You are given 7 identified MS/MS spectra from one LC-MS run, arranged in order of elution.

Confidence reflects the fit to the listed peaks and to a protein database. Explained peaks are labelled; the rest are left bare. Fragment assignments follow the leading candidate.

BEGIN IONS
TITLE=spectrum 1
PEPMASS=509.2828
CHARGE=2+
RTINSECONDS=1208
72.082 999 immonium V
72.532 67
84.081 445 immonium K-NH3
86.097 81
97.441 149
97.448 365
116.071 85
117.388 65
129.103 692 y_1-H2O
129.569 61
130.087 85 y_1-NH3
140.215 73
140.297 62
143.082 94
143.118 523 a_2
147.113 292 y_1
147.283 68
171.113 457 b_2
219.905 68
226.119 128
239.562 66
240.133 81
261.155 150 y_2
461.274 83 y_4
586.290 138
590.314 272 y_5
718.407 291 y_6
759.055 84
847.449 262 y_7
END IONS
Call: VAEKETVNK
How sure: 99%
Calculated monoisotopic mass: 1016.5502 Da; Matched intensity: 72%

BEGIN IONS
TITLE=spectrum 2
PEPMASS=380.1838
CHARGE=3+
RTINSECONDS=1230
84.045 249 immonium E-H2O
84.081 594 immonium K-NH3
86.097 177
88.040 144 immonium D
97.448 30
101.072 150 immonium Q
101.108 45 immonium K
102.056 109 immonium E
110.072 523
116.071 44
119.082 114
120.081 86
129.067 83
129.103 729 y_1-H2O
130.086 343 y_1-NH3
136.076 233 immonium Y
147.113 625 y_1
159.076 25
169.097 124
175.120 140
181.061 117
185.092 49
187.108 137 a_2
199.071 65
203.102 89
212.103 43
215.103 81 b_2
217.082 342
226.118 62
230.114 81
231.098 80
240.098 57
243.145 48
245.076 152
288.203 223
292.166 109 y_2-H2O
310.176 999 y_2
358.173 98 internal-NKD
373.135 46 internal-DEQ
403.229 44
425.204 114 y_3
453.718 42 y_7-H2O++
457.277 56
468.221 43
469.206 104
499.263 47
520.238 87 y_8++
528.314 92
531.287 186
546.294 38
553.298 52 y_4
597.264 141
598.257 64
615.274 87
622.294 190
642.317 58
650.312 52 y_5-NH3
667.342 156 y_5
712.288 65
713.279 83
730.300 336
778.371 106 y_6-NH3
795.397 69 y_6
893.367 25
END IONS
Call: VDEQNKDYK
How sure: 99%
Calculated monoisotopic mass: 1137.5302 Da; Matched intensity: 55%

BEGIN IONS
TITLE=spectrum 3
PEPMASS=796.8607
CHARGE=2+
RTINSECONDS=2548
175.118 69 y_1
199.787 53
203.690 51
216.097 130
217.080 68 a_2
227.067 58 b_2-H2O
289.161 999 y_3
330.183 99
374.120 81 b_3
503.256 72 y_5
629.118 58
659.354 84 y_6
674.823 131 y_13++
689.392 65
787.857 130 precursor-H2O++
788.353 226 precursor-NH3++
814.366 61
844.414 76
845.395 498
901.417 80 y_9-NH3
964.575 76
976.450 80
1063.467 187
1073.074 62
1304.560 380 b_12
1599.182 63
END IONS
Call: EDESTISGDRVDGGR
How sure: 90%
Calculated monoisotopic mass: 1591.7074 Da; Matched intensity: 60%

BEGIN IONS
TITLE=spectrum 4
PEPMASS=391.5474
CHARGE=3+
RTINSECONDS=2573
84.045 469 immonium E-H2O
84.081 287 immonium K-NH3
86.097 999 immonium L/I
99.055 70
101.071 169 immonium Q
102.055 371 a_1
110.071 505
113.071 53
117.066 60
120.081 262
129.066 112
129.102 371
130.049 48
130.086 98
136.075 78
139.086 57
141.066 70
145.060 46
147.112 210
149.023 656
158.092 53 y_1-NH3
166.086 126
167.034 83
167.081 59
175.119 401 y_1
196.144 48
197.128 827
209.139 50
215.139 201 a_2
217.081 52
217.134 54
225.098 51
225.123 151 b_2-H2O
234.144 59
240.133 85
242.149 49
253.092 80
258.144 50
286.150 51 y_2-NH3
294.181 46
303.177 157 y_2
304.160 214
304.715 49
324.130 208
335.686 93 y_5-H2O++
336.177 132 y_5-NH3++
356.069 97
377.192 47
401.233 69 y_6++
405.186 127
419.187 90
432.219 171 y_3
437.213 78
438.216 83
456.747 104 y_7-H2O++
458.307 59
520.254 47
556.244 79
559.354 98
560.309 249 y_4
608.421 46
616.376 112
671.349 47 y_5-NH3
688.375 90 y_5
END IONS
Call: ELELQKEQR
How sure: 99%
Calculated monoisotopic mass: 1171.6197 Da; Matched intensity: 42%

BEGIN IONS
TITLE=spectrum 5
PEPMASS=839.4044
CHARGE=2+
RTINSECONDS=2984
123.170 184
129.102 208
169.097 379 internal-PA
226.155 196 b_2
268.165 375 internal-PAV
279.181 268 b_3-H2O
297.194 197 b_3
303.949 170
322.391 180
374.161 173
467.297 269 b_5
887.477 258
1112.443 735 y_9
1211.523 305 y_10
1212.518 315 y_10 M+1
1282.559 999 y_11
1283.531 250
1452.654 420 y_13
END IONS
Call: KPAVAVSSQQMESC[Carbamidomethyl]R
How sure: 90%
Calculated monoisotopic mass: 1676.7974 Da; Matched intensity: 76%

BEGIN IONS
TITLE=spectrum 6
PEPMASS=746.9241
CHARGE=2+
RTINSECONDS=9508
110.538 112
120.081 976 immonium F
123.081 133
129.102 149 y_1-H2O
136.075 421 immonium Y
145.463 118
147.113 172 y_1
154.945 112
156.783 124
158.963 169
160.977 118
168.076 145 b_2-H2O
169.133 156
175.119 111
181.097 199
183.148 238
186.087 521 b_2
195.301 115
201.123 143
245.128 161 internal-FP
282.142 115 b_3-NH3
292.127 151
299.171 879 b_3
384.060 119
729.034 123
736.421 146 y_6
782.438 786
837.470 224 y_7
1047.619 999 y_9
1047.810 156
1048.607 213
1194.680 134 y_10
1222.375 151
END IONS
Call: QGIFPITYVDVLK
How sure: 99%
Calculated monoisotopic mass: 1491.8337 Da; Matched intensity: 59%

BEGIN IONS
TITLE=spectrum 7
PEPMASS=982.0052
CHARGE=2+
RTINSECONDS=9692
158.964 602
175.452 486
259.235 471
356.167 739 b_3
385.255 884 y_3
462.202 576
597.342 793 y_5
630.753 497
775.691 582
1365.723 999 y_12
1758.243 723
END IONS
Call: [Gln->pyro-Glu]-QMIIEPTSPC[Carbamidomethyl]LLPDPLR
How sure: 90%
Calculated monoisotopic mass: 1961.9955 Da; Matched intensity: 46%

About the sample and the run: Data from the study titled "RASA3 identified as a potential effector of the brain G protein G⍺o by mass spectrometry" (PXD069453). Taxonomy: Mus musculus. Conditions of this sample: material: whole brain lysate immunoprecipitate; treatment: control IgG IP; extract: gel plug in-gel tryptic digest. The protease used was trypsin. Fragmentation was carried out by HCD, with Q Exactive Plus as the instrument.